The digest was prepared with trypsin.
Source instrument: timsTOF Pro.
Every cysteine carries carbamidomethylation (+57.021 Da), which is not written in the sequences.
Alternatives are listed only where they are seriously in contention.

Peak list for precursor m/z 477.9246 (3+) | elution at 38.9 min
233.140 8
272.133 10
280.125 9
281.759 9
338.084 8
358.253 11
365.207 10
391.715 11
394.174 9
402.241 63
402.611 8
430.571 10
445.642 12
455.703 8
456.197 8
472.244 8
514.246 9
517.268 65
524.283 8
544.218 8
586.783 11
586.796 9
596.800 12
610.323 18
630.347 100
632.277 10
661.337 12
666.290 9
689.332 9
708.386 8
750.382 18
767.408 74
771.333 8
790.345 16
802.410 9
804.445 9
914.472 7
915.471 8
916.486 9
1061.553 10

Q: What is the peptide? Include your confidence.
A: IKEFFHIDIGGR
Probability correct: 99%

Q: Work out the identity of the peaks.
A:
402.24: y(4)
517.27: y(5)
630.35: y(6)
767.41: y(7)
914.47: y(8)
1061.55: y(9)
802.41: b(6)
272.13: y(3)-NH3
750.38: y(7)-NH3
586.80: y(10)-H2O^2+
472.24: precursor-NH3^3+
915.47: y(8) 13C

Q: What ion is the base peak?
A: Identity of m/z 630.347: y(6) - the last 6 residues (IDIGGR), charge 1+.

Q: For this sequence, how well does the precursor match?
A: -10.5 ppm, based on a calculated m/z of 477.9296.